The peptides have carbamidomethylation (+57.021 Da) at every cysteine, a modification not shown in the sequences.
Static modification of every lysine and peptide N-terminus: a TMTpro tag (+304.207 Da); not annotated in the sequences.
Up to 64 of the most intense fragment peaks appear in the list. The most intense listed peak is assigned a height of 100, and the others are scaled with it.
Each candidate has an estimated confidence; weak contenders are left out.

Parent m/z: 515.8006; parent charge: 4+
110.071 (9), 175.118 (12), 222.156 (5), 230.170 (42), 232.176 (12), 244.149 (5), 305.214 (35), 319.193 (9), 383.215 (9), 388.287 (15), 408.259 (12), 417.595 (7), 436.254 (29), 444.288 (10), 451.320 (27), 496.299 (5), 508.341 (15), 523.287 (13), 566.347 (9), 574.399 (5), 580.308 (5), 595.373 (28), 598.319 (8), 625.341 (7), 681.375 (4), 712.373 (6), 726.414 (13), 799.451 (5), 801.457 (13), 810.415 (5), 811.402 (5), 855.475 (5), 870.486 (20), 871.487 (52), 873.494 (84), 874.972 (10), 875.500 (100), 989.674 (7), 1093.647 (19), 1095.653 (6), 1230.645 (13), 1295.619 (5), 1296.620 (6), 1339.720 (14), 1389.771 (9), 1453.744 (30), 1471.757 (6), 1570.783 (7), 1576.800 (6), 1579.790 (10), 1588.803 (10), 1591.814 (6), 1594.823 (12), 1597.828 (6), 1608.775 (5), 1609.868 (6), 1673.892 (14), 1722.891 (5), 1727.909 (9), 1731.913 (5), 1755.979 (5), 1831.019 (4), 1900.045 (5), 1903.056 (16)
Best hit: RIKEDEDDK
ID confidence: probable
Other candidates: n/a
Intensity explained: 12%
Backbone bonds with an ion: 5 of 8
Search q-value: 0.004
Protein match: Endoplasmin (Hsp90b1, P08113)
Protein's organism: Mus musculus
Precursor neutral mass: 2059.173 Da
Peak identities: 305.21 [intact tag] | 417.60 [b5^3+] | 451.32 [y1] | 566.35 [y2] | 574.40 [b2] | 681.38 [y3] | 810.42 [y4] | 989.67 [b3-NH3] | 1609.87 [b8]

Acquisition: Taxonomy: Mus musculus. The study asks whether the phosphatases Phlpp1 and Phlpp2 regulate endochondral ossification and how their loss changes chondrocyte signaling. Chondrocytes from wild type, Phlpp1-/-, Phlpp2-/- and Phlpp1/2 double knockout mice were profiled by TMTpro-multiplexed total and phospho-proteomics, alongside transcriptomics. Conditions of this sample: material: chondrocytes; extract: total protein (unenriched); fraction: 02. Protein digestion was performed with trypsin. Instrument of acquisition: Orbitrap Fusion Lumos.